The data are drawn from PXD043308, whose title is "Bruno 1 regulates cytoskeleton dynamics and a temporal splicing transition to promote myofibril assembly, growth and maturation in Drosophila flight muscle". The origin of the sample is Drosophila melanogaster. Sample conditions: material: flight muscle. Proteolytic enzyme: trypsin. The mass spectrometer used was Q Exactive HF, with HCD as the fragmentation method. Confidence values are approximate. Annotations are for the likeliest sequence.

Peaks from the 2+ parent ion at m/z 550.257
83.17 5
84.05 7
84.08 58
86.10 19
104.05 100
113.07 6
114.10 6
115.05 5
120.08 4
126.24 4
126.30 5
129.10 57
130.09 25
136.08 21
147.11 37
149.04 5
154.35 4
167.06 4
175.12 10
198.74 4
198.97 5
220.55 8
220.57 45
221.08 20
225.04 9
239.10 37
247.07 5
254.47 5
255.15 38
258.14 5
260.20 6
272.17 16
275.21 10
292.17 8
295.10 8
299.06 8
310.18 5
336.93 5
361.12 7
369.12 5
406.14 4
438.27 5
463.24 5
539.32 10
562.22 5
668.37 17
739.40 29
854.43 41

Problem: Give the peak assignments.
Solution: 147.11 = y1 +K; 275.21 = y2 +K; 438.27 = y3 +Y; 539.32 = y4 +T; 668.37 = y5 +E; 739.40 = y6 +A; 854.43 = y7 +D; 115.05 = b2 +GG; 361.12 = b4 +MD; 129.10 = y1-H2O; 130.09 = y1-NH3; 247.07 = int MD; 292.17 = int YK; 84.05 = imm E-H2O; 84.08 = imm K-NH3; 104.05 = imm M; 136.08 = imm Y

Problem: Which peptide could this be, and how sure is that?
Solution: GGMDAETYKK (near certain)

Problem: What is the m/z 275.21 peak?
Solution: m/z 275.21: y2, the last 2 residues (KK), charge 1+.